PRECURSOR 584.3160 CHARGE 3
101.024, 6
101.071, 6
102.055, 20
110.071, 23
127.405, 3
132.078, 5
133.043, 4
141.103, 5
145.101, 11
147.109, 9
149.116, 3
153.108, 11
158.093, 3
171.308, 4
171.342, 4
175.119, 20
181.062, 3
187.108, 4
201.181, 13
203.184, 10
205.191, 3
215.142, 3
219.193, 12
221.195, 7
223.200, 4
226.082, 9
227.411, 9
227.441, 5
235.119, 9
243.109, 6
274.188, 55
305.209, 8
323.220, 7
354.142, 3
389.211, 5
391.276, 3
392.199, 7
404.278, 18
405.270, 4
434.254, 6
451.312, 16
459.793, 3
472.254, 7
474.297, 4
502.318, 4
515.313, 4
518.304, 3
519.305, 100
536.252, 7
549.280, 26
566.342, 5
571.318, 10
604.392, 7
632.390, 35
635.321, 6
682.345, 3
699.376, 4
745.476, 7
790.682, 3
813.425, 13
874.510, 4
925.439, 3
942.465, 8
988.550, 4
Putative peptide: [iTRAQ8plex]-VDILENQVM[Oxidation]DVR (confidence 0.65); [iTRAQ8plex]-VDLLENQVM[Oxidation]DVR (confidence 0.35)
The sequence fits with Ile and with Leu.
Precursor neutral mass: 1749.926 Da
Annotated peaks, taking the likeliest candidate:
175.119	y1
274.188	y2
389.211	y3
536.252	y4
635.321	y5
404.278	b1
519.305	b2
632.390	b3
745.476	b4
874.510	b5
988.550	b6
158.093	y1-NH3
571.318	y5-CH4SO
699.376	y6-CH4SO
942.465	y8-CH4SO
604.392	a3
243.109	NQ internal
101.071	Imm-Q
102.055	Imm-E
305.209	tag ion

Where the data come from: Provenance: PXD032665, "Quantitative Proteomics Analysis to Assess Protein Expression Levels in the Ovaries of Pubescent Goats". Sampled organism(s): Capra hircus. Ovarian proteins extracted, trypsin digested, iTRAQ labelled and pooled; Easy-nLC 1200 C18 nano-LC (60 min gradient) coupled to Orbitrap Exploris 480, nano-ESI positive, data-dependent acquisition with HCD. The sample: strain: Anhui white goat; material: ovary; itraq mix: prepubertal and pubertal ovaries. Enzymatic digestion was performed using trypsin.